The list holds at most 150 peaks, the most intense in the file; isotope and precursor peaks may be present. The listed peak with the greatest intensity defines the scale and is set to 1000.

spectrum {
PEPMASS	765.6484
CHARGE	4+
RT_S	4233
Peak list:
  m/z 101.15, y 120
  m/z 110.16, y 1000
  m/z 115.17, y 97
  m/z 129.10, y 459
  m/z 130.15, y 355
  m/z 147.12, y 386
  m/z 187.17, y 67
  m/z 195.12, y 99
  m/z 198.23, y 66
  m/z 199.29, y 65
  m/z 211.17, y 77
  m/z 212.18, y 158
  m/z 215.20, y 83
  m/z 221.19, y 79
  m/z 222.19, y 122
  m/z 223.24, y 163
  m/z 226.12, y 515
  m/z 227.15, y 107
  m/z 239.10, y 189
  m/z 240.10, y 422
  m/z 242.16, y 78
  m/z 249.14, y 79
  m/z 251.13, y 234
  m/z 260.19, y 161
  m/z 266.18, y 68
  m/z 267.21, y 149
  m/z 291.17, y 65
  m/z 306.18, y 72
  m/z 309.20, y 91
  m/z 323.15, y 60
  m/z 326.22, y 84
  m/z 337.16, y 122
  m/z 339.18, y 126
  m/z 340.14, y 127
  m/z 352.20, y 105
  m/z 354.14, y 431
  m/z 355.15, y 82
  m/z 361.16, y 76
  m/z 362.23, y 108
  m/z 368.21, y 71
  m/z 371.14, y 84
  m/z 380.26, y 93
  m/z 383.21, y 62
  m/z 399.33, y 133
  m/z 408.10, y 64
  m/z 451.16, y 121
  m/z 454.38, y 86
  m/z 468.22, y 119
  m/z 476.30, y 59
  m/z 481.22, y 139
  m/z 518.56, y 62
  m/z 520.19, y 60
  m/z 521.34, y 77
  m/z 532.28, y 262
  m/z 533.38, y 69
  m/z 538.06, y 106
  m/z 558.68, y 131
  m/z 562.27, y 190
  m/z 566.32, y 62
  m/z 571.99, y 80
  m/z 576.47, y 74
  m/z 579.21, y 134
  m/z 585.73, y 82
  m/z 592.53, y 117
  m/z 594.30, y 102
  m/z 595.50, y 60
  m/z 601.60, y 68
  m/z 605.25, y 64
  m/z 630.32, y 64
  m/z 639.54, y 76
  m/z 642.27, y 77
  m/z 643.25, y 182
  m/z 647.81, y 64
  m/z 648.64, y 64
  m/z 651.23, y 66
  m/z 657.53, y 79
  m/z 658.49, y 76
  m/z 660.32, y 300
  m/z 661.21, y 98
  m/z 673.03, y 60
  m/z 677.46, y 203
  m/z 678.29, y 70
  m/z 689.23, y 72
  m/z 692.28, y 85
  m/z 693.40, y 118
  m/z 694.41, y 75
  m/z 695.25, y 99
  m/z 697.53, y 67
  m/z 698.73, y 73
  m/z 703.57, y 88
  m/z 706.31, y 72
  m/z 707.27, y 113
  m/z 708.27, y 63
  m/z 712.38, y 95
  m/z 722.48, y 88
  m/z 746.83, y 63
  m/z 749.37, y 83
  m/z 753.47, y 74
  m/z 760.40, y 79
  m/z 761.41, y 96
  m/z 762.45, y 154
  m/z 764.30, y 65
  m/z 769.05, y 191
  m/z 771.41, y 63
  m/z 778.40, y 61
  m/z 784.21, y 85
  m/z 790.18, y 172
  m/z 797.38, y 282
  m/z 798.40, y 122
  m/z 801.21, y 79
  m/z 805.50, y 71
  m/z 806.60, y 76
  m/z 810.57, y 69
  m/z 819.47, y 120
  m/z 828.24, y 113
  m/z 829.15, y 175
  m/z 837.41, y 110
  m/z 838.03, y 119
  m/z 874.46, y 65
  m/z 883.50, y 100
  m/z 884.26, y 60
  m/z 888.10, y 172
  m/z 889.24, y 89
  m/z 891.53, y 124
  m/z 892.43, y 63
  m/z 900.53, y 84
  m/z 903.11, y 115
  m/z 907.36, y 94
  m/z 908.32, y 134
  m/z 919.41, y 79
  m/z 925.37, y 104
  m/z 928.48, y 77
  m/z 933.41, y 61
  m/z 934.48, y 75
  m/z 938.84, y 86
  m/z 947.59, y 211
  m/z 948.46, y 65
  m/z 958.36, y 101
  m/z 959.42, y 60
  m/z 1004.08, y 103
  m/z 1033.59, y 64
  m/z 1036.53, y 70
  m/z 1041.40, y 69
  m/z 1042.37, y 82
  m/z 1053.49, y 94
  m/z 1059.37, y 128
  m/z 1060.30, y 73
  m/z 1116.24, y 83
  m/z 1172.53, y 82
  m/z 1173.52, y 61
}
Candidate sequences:
- [Gln->pyro-Glu]-QQNPQLHETLLTHLEQLQQHQGNTIK	99%
Molecular formula: C132H211N41O43
Calculated mass: 3058.5584 Da
Error: +2.0 ppm
Backbone bonds with an ion: 22 of 25
Precursor neutral mass: 3058.564 Da
Peaks accounted for: imm H (110.16), y1-18 (129.10), y1 (147.12), b4^2 (226.12), b2 (240.10), y2-18 (242.16), y2 (260.19), b3 (354.14), b3 isotope (355.15), y3 (361.16), y7^2 (399.33), b4 (451.16), y5 (532.28), y5 isotope (533.38), b5 (579.21), y6 (660.32), y6 isotope (661.21), b6 (692.28), y12^2 or b18^3 (712.38), precursor-18^4 (761.41), b13^2 (762.45), y13^2 (769.05), y7 (797.38), y7 isotope (798.40), y14^2 (837.41), b15^2 (883.50), y15^2 (888.10), y8 (925.37), b16^2 (947.59), b8 (958.36), b8 isotope (959.42), b17^2 (1004.08), y9-17 (1036.53), y9 (1053.49), b9 (1059.37), b9 isotope (1060.30), y19^2 (1116.24), b10 (1172.53), b10 isotope (1173.52)

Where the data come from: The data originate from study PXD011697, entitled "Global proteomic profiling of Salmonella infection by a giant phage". The sample analysed here came from Salmonella phage SPN3US. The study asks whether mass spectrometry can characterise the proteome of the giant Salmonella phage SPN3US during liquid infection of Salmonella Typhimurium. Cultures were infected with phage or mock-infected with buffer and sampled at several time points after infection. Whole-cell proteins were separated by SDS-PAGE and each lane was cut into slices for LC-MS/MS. Recorded for this sample: material: cells; medium: M9CA medium with glucose. Peptides were generated by digestion with trypsin. Spectra were acquired on Orbitrap Fusion Lumos. Fragments were measured at unit resolution, so match them within 0.5 m/z.